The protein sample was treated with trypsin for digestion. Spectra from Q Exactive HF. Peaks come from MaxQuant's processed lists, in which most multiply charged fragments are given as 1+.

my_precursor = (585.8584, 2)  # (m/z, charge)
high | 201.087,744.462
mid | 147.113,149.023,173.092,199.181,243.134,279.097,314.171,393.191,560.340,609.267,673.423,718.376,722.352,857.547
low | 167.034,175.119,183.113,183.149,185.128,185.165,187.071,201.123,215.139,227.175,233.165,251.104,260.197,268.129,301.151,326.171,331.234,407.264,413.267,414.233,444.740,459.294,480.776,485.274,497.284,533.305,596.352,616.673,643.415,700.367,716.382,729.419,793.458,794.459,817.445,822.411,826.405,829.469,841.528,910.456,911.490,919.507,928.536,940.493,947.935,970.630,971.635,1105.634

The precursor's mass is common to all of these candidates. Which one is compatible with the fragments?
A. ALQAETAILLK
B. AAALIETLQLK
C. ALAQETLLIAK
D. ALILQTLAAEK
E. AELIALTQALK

Which one? E, AELIALTQALK. Match counts for b and y ions: 3 for A, 2 for B, 3 for C, 2 for D and 11 for E.

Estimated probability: 99%
Identified fragments:
y7: 744.462
b2: 201.087
b3: 314.171
y8: 857.547
y6: 673.423
a2: 173.092
y5: 560.340
LI-CO internal: 199.181
y1: 147.113
EL internal: 243.134
LT internal: 215.139
LI internal: 227.175
y9: 970.630
IA internal: 185.128
y4: 459.294
ALTQ internal: 414.233
TQA internal: 301.151
y2: 260.197
y3: 331.234